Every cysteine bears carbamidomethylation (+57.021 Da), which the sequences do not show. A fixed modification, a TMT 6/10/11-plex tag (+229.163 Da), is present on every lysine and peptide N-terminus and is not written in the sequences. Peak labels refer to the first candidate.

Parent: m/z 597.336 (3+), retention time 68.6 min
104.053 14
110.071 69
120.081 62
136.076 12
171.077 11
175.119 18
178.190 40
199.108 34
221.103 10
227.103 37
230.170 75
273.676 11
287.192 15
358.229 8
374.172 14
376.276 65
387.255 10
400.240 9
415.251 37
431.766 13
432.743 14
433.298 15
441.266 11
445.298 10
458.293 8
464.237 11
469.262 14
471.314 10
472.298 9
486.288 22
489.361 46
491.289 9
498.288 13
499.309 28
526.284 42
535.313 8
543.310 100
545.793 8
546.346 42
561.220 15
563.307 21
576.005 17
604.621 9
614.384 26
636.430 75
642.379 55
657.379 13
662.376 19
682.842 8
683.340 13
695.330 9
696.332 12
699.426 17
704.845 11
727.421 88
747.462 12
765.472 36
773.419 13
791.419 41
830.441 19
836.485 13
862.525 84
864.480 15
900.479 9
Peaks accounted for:
imm M	104.053
imm H	110.071
imm F	120.081
intact tag	230.170
internal PEF	374.172
y1	376.276
b2-64	400.240
y5^2+	431.766
b2	464.237
y2	489.361
y6-18^2+	491.289
b3-64	499.309
a3	535.313
b3	563.307
p-64^3+	576.005
y3	636.430
b4	662.376
b5-64	727.421
y4-18	747.462
y4	765.472
b5	791.419
y5	862.525
b6-64	864.480
Peptide: SM(+15.99)VVEHPEFLK
Probability correct: 0.99
Modified residues: oxidation on M2 | Formula: C76[13C]8H134N16[15N]2O22S | Explained intensity: 51% | Bonds covered: 9 of 10 | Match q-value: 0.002 | Protein match: Gelsolin (GSN, P06396) | Measured neutral mass: 1788.986 Da

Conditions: Source species: Homo sapiens. Proteolysis was carried out with trypsin. MS/MS on Q Exactive, fragmentation by HCD.